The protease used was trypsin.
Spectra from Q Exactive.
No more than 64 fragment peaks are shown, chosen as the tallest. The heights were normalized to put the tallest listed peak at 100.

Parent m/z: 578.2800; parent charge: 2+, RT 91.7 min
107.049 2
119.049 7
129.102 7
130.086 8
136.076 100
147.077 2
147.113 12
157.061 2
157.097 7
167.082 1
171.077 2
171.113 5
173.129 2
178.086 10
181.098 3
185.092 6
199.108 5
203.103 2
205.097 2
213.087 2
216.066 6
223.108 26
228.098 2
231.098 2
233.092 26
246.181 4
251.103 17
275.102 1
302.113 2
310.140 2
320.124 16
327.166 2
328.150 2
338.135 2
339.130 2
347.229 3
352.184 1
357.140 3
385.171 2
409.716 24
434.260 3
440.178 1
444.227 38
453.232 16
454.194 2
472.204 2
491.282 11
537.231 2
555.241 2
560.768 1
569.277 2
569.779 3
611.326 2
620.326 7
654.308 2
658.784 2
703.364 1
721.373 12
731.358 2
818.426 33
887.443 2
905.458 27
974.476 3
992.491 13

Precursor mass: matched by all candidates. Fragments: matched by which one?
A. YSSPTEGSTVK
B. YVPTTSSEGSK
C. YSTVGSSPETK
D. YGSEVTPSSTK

A (YSSPTEGSTVK).

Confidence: near certain
Identified fragments: 129.102 y1-H2O, 130.086 y1-NH3, 136.076 immonium Y, 147.113 y1, 157.097 int SP-CO, 167.082 int SP-H2O, 171.113 int PT-CO, 181.098 int PT-H2O, 185.092 int SP, 199.108 int PT, 203.103 int TE-CO, 213.087 int TE-H2O, 223.108 a2, 231.098 int TE, 233.092 b2-H2O, 246.181 y2, 251.103 b2, 310.140 a3, 320.124 b3-H2O, 328.150 int PTE, 338.135 b3, 347.229 y3, 352.184 y7-H2O++, 385.171 int PTEG, 409.716 y8++, 434.260 y4, 444.227 y9-H2O++, 453.232 y9++, 472.204 int PTEGS, 491.282 y5, 569.277 precursor-H2O++, 620.326 y6, 703.364 y7-H2O, 721.373 y7, 818.426 y8, 887.443 y9-H2O, 905.458 y9, 974.476 y10-H2O, 992.491 y10